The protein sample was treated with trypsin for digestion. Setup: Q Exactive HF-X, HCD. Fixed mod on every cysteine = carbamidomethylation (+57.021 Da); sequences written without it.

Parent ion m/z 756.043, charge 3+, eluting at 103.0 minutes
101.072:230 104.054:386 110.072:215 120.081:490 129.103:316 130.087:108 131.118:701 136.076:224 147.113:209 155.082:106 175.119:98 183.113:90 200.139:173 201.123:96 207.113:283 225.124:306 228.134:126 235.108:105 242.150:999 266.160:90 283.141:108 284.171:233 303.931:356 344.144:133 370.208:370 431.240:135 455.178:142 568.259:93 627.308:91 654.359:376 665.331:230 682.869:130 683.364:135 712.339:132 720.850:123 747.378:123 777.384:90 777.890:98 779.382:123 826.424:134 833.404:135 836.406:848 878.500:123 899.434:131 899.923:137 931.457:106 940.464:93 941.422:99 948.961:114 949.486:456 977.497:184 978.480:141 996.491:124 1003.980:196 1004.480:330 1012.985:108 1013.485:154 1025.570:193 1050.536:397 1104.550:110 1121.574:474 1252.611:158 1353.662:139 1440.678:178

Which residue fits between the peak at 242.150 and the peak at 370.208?
A gap of 128.058 fits glutamine (Q), residue mass 128.059.

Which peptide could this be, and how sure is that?
LQQVEDLSTMATLGNSFFHK - 99%

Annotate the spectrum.
immonium Q (101.07), immonium M (104.05), immonium H (110.07), immonium F (120.08), y1-18 (129.10), y1-17 (130.09), y1 (147.11), int. LS-18 (183.11), int. QV-28 (200.14), int. LS (201.12), int. SF-28 (207.11), b2-17 (225.12), int. QV (228.13), int. SF (235.11), b2 (242.15), y2-18 (266.16), y2 (284.17), int. VED (344.14), b3 (370.21), y3 (431.24), y13-17^2 (712.34), y13^2 (720.85), y14^2 (777.38), y14^2 iso1 (777.89), y6 (779.38), b7 (826.42), y7 (836.41), y16^2 (899.43), y17^2 (948.96), y8 (949.49), b9-18 (996.49), y18-18^2 (1003.98), y18-17^2 (1004.48), y18^2 (1012.99), y18^2 iso1 (1013.49), y9 (1050.54), y10-17 (1104.55), y10 (1121.57), y11 (1252.61), y12 (1353.66), y13 (1440.68)